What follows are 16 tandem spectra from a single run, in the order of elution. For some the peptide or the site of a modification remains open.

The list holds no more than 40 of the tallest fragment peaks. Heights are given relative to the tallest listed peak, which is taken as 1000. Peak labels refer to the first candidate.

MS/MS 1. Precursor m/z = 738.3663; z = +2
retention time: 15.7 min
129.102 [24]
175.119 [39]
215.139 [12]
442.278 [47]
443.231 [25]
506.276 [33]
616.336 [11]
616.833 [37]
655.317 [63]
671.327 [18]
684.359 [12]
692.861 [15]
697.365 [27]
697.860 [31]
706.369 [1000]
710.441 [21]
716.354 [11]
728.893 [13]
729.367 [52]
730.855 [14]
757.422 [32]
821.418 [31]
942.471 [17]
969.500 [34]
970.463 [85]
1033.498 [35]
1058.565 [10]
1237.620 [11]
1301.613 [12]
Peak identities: [(175.119, "y1"), (442.278, "y4-CH4SO"), (443.231, "b4"), (506.276, "y4"), (655.317, "b6"), (706.369, "p-CH4SO++"), (729.367, "p-H2O++"), (757.422, "y7-CH4SO"), (821.418, "y7"), (969.500, "y9-CH4SO"), (970.463, "b9"), (1033.498, "y9"), (1237.620, "b12-CH4SO"), (1301.613, "b12")]
Proposed sequence: ATNRPDSIDM(+15.99)ALR
P(correct): 0.65
Runners-up: something unlisted 0.35

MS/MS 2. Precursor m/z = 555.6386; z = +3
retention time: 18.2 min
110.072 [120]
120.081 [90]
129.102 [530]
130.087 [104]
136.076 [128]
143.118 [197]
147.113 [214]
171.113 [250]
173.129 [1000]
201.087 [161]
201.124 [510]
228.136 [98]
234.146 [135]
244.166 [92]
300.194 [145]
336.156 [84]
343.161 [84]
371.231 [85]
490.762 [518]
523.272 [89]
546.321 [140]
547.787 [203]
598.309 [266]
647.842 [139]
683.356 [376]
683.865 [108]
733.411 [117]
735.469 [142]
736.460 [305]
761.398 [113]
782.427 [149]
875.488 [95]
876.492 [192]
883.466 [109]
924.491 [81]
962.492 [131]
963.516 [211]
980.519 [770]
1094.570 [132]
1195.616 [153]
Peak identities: no assignments
Proposed sequence: no confident match

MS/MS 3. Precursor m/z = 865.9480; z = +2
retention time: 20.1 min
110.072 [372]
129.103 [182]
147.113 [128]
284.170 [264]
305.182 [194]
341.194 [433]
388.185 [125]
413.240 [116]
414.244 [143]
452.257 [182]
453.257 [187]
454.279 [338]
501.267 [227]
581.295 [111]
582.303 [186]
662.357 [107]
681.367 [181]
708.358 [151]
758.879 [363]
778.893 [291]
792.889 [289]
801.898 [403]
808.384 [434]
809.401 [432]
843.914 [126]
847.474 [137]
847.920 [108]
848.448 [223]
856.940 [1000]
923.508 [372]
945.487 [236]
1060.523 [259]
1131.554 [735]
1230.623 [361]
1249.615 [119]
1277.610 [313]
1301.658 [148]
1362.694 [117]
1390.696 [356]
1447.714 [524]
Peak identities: [(110.072, "immonium H"), (129.103, "y1-H2O"), (147.113, "y1"), (284.170, "y2"), (341.194, "y3"), (388.185, "int TTNA"), (454.279, "y4"), (501.267, "b5"), (708.358, "y15++"), (758.879, "y16++"), (792.889, "b17++"), (808.384, "b8"), (809.401, "y17++"), (856.940, "p-H2O++"), (923.508, "y10"), (1060.523, "y11"), (1131.554, "y12"), (1230.623, "y13"), (1249.615, "a14"), (1277.610, "b14"), (1301.658, "y14"), (1362.694, "a15"), (1390.696, "b15"), (1447.714, "b16")]
Proposed sequence: ITTNAVADGGANAVLGHK + a sodium ion in place of a proton (+21.982 Da) (site open)
P(correct): 0.90
Protein's organism: Methanococcus maripaludis

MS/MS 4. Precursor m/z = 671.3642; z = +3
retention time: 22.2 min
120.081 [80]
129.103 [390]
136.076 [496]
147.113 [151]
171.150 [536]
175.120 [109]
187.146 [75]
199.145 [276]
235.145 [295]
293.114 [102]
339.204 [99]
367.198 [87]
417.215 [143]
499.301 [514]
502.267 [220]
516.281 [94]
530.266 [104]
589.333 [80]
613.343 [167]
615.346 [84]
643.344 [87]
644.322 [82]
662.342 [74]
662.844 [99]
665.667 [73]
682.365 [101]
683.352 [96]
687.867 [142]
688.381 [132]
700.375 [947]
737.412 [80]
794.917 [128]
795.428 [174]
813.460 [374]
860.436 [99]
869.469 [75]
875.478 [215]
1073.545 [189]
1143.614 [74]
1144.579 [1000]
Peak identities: [(129.103, "y1-H2O"), (136.076, "immonium Y"), (147.113, "y1"), (235.145, "a2"), (589.333, "y5"), (662.844, "b11++"), (869.469, "b15++"), (875.478, "y15++")]
Proposed sequence: YVDYLKEN(+0.98)GKLVVNTQK
P(correct): 0.50
Runners-up: something unlisted 0.50

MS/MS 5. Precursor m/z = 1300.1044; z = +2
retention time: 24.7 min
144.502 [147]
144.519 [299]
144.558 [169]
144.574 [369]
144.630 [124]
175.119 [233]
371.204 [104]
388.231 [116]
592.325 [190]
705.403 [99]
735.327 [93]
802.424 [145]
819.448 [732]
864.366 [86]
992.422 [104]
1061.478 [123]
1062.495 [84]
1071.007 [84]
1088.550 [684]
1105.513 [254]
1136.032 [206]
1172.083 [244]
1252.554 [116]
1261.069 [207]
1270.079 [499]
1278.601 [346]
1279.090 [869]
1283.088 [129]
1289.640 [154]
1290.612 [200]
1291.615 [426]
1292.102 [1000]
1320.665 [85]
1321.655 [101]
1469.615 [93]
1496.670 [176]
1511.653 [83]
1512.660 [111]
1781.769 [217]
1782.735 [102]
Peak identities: no assignments
Proposed sequence: unknown

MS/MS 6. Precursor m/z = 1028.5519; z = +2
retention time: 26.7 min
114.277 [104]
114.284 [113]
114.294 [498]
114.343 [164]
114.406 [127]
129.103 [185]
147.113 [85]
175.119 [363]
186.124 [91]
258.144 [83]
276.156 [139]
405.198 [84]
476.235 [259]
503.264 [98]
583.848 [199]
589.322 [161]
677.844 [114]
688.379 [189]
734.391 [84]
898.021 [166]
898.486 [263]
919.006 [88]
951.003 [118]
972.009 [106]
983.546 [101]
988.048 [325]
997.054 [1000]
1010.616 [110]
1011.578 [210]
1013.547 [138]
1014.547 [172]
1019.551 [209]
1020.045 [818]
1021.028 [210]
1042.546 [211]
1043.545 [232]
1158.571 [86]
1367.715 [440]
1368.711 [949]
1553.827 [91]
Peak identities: [(129.103, "y1-H2O"), (147.113, "y1"), (258.144, "y2-H2O"), (276.156, "y2"), (405.198, "y3"), (476.235, "y4"), (503.264, "b5"), (589.322, "y5"), (688.379, "b7"), (1013.547, "b10"), (1014.547, "b10 13C"), (1042.546, "y10"), (1043.545, "y10 13C"), (1367.715, "y13"), (1368.711, "y13 13C")]
Proposed sequence: IFNGAGKPLDGGPEIIAEEK isolated at M+1
P(correct): 0.90
Protein's organism: Methanococcus maripaludis

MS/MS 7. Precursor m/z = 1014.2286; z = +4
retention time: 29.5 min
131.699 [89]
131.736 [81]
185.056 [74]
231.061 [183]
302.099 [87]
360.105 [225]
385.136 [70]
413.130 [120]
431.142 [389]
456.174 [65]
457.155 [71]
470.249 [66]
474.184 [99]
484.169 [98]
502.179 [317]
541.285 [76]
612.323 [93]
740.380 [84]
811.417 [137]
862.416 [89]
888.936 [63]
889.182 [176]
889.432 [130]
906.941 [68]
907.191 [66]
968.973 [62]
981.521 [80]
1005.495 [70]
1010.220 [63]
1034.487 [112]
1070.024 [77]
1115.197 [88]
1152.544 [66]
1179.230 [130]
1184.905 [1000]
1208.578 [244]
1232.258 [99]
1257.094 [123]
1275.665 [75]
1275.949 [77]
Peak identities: [(231.061, "b2"), (360.105, "b3"), (413.130, "b4-H2O"), (431.142, "b4"), (470.249, "y4"), (474.184, "a5"), (484.169, "b5-H2O"), (502.179, "b5"), (541.285, "y5"), (612.323, "y6"), (740.380, "y7"), (811.417, "y8"), (862.416, "y17++"), (968.973, "y19++"), (981.521, "y10"), (1034.487, "y20++"), (1070.024, "y21++"), (1184.905, "y33+++"), (1208.578, "y23++"), (1232.258, "y35+++"), (1257.094, "y24++")]
Proposed sequence: N(+0.98)DEAAPLELRGPNYPNYAMNVGHQGEYAGIAQAAHSAR
P(correct): 0.90
Precursor mass error: +0.7 ppm
Protein's organism: Methanococcus maripaludis

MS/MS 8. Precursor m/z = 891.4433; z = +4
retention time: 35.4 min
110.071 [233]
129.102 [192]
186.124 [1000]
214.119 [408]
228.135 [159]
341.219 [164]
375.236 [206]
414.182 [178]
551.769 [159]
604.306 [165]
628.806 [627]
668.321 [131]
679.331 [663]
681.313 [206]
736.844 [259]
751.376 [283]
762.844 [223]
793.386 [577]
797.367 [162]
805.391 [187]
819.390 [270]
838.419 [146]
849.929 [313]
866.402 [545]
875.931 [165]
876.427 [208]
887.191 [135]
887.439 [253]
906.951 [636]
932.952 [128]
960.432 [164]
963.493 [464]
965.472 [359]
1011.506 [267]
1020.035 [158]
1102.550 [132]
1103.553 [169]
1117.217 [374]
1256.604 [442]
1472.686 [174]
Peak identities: [(110.071, "immonium H"), (186.124, "a2"), (214.119, "b2"), (228.135, "int IN"), (341.219, "int LIN"), (375.236, "y3"), (414.182, "b4-H2O"), (551.769, "y10++"), (604.306, "y6"), (628.806, "y12++"), (668.321, "b6"), (679.331, "y13++"), (681.313, "b12++"), (736.844, "y14++"), (751.376, "y7"), (762.844, "b13++"), (793.386, "y15++"), (797.367, "b7"), (819.390, "b14++"), (849.929, "y16++"), (866.402, "y8"), (875.931, "b15++"), (876.427, "b15++ 13C"), (887.191, "p-NH3++++"), (887.439, "p-NH3++++ 13C"), (906.951, "y17++"), (932.952, "b16++"), (960.432, "b8"), (963.493, "y18++"), (965.472, "y9"), (1011.506, "y27+++"), (1020.035, "y19++"), (1103.553, "b19++"), (1117.217, "y30+++"), (1256.604, "y12"), (1472.686, "y14")]
Proposed sequence: NVSMVHEYSGKEYLINLIDTPGHVDFGGDVTR
P(correct): 0.99
Precursor mass error: +6.8 ppm
Protein's organism: Methanococcus maripaludis
Cleavage: one end was not made by the enzyme

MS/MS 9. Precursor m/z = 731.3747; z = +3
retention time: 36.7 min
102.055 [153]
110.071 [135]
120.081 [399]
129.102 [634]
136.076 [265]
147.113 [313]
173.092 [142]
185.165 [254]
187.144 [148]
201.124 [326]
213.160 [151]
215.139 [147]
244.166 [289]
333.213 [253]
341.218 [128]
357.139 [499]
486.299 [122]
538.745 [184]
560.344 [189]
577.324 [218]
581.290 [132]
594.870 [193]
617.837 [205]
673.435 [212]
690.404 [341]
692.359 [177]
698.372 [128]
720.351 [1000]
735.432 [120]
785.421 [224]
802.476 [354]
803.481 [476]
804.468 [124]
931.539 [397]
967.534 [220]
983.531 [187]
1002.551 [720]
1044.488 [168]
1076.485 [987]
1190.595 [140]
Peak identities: [(102.055, "immonium E"), (120.081, "immonium F"), (129.102, "y1-H2O"), (147.113, "y1"), (201.124, "int IS"), (215.139, "y4-NH3++"), (333.213, "y3"), (341.218, "int LNI"), (357.139, "int PSGD"), (538.745, "b10++"), (560.344, "y5"), (673.435, "y6"), (692.359, "a6"), (720.351, "b6"), (802.476, "y7"), (803.481, "y7 13C"), (1002.551, "y9"), (1076.485, "b10")]
Proposed sequence: LRDMGFPSGDIAEELNISVK isolated at M+1
P(correct): 0.90
Protein's organism: Methanococcus maripaludis

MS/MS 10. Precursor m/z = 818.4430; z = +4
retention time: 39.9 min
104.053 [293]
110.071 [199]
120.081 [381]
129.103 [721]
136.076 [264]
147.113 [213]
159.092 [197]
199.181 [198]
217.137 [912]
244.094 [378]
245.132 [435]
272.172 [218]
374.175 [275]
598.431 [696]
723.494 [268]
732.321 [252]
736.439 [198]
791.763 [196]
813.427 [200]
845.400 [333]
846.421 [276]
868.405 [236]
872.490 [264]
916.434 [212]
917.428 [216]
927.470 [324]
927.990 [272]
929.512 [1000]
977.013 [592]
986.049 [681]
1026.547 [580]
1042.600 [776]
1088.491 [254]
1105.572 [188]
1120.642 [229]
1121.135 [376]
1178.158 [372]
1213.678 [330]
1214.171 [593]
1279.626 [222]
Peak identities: [(104.053, "immonium M"), (120.081, "immonium F"), (129.103, "y1-H2O"), (147.113, "y1"), (217.137, "a2"), (244.094, "int ADG"), (245.132, "b2"), (374.175, "b3"), (598.431, "y5"), (732.321, "b7"), (736.439, "y13++"), (845.400, "b8"), (872.490, "y16++"), (916.434, "b9"), (929.512, "y17++"), (986.049, "y18++"), (1042.600, "y19++"), (1088.491, "b11"), (1120.642, "y21++"), (1121.135, "y21++ 13C"), (1178.158, "y22++"), (1213.678, "y23++"), (1214.171, "y23++ 13C")]
Proposed sequence: MLETAGEIADGVLINASNP(+15.99)KDFEAAVPLIKK
P(correct): 0.35
Runners-up: something unlisted 0.65

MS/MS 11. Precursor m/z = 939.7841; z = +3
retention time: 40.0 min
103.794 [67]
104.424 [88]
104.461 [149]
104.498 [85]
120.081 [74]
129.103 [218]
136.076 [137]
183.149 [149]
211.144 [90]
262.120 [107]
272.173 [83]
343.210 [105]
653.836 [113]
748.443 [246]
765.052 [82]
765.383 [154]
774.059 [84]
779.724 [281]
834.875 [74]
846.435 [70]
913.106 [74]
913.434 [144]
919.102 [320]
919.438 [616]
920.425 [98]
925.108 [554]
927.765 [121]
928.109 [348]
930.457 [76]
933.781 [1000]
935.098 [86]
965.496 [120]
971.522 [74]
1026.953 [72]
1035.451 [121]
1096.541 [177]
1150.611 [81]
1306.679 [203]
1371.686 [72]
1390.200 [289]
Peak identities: [(136.076, "immonium Y"), (272.173, "y2"), (748.443, "y6"), (834.875, "b14++"), (846.435, "y7-NH3"), (933.781, "p-H2O+++"), (1026.953, "b18-NH3++"), (1035.451, "b18++")]
Proposed sequence: AMYDGIQRPLNEIENATDSIYIPR plus a potassium ion in place of a proton (+37.956 Da), site not determined
P(correct): 0.25
Runners-up: something unlisted 0.75

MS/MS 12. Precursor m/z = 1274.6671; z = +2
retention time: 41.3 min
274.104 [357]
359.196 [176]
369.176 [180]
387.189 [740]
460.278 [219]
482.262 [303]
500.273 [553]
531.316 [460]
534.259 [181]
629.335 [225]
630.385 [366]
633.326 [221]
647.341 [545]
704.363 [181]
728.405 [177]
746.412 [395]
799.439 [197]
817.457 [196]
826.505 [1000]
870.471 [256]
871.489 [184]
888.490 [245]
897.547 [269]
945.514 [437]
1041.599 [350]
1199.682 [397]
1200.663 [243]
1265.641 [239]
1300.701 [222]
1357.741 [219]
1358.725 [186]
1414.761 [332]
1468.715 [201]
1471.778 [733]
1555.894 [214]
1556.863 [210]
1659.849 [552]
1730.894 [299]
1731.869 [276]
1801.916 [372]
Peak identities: [(274.104, "b3"), (359.196, "a4"), (369.176, "b4-H2O"), (387.189, "b4"), (460.278, "y4"), (482.262, "b5-H2O"), (500.273, "b5"), (531.316, "y5"), (629.335, "b6-H2O"), (630.385, "y6"), (647.341, "b6"), (728.405, "b7-H2O"), (746.412, "b7"), (799.439, "b8-H2O"), (817.457, "b8"), (826.505, "y8"), (870.471, "b9-H2O"), (888.490, "b9"), (897.547, "y9"), (945.514, "b10"), (1041.599, "y11"), (1199.682, "y13"), (1265.641, "p-NH3++"), (1300.701, "y14"), (1357.741, "y15"), (1414.761, "y16"), (1471.778, "y17"), (1659.849, "y19"), (1730.894, "y20"), (1801.916, "y21")]
Proposed sequence: SADLIFVAAGMGGGTGTGSAPVVAEIAK isolated at M+1
P(correct): 0.99
Protein's organism: Methanococcus maripaludis

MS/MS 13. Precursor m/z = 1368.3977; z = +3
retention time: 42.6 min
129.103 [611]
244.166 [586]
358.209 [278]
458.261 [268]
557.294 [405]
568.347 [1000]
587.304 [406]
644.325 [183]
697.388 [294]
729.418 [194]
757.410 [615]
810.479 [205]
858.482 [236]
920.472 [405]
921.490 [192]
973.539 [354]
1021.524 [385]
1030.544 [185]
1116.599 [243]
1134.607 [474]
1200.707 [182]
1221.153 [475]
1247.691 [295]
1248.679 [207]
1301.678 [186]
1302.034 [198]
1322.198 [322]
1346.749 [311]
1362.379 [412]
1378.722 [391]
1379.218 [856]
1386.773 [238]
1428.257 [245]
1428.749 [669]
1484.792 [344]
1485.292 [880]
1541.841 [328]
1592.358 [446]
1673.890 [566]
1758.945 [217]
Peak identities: [(129.103, "y1-H2O"), (244.166, "y2"), (358.209, "y3"), (458.261, "b4"), (568.347, "y5"), (587.304, "b5"), (644.325, "b6"), (697.388, "y6"), (729.418, "a7"), (757.410, "b7"), (810.479, "y7"), (920.472, "b8"), (973.539, "y8"), (1021.524, "b9"), (1116.599, "b10-H2O"), (1134.607, "b10"), (1200.707, "y10"), (1221.153, "y22++"), (1247.691, "b11"), (1301.678, "y35+++"), (1322.198, "y24++"), (1346.749, "b12"), (1362.379, "p-H2O+++"), (1379.218, "y25++"), (1386.773, "y12"), (1428.749, "y26++"), (1485.292, "y27++"), (1541.841, "y28++"), (1592.358, "y29++"), (1673.890, "y30++"), (1758.945, "y32++")]
Proposed sequence: SLKEEGIYTILVNSN(+0.98)PATIQTDTNIADKVYLEPLNPK
P(correct): 0.70
Runners-up: SLKEEGIYTILVN(+0.98)SNPATIQTDTNIADKVYLEPLNPK 0.20
Too few site-determining ions to place the modification firmly.
Protein's organism: Methanococcus maripaludis

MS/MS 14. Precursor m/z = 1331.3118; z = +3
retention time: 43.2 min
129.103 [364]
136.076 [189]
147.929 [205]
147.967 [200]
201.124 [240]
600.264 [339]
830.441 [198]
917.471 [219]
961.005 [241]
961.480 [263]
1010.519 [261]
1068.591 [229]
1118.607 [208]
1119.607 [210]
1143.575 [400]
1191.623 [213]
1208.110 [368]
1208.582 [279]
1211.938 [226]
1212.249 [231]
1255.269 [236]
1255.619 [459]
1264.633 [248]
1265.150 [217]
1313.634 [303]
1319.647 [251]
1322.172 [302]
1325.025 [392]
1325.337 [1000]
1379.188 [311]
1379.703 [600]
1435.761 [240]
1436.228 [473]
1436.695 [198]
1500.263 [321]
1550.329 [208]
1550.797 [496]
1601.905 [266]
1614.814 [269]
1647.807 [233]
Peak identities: [(136.076, "immonium Y"), (201.124, "a2"), (600.264, "b5"), (830.441, "y15++"), (917.471, "y17++"), (961.005, "y18++"), (1010.519, "y19++"), (1118.607, "y10"), (1119.607, "y10 13C"), (1143.575, "y21++"), (1208.110, "y22++"), (1255.269, "y33+++"), (1255.619, "y23-H2O++"), (1264.633, "y23++"), (1379.703, "y25++"), (1436.228, "y26++"), (1500.263, "y27++"), (1550.797, "y28++")]
Proposed sequence: DIENQYETQITQ(+0.98)IEHEVSSSGQEVQSSAKEVTQLR
P(correct): 0.70
Runners-up: DIENQYETQITQIEHEVSSSGQEVQSSAKEVTQLR isolated at M+1 0.05; DIENQYETQ(+0.98)ITQIEHEVSSSGQEVQSSAKEVTQLR 0.05; something unlisted 0.20
Protein's organism: Homo sapiens

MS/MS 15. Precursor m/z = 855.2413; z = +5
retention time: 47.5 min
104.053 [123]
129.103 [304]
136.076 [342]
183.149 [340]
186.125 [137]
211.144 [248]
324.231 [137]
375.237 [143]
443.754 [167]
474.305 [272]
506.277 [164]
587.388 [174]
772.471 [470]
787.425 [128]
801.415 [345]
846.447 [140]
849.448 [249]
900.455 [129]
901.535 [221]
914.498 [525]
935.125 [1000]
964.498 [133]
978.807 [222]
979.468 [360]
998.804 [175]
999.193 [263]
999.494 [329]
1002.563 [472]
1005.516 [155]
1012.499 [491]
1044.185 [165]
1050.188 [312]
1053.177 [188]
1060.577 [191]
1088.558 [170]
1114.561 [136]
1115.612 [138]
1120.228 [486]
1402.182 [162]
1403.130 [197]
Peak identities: [(104.053, "immonium M"), (136.076, "immonium Y"), (183.149, "int IP-CO"), (186.125, "b2"), (211.144, "int IP"), (324.231, "int IPI"), (375.237, "y3"), (474.305, "y4"), (506.277, "b10++"), (587.388, "y5"), (772.471, "y7"), (801.415, "b8"), (900.455, "y16++"), (914.498, "b9"), (935.125, "y25+++"), (978.807, "y26+++"), (1002.563, "y9"), (1005.516, "y18++"), (1012.499, "y27+++"), (1050.188, "y28+++"), (1053.177, "b29+++"), (1120.228, "y30+++"), (1402.182, "y25++")]
Proposed sequence: GKEGTVTQIPILTMPDDDITHPIPDLTGYITEGQIVLSR and a potassium ion in place of a proton (+37.956 Da), position not fixed by the fragments
P(correct): 0.40
Runners-up: something unlisted 0.60

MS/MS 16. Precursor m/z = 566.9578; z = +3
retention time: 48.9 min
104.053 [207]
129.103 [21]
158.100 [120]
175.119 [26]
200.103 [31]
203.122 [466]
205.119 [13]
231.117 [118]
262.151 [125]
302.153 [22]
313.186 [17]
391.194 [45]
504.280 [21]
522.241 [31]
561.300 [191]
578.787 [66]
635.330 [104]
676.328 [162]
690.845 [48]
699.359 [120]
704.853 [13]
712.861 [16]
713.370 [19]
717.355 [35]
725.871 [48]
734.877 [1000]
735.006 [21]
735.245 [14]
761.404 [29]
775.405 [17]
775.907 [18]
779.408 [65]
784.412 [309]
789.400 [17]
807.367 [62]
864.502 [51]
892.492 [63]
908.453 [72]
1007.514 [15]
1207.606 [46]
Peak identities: no assignments
Proposed sequence: unidentified

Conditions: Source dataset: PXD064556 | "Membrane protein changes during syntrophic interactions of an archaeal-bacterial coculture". The study covers Nitratidesulfovibrio vulgaris str. Hildenborough and Methanococcus maripaludis S2. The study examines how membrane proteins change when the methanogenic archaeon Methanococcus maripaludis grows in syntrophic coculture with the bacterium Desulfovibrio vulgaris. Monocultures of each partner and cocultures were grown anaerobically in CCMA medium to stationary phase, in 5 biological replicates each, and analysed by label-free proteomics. The sample: treatment: monoculture; material: whole cells; medium: CCMA medium, anaerobic, 37 °C; time: stationary phase. The peptides come from proteins digested with trypsin. Mass spectrometer Orbitrap Exploris 480, fragmentation HCD.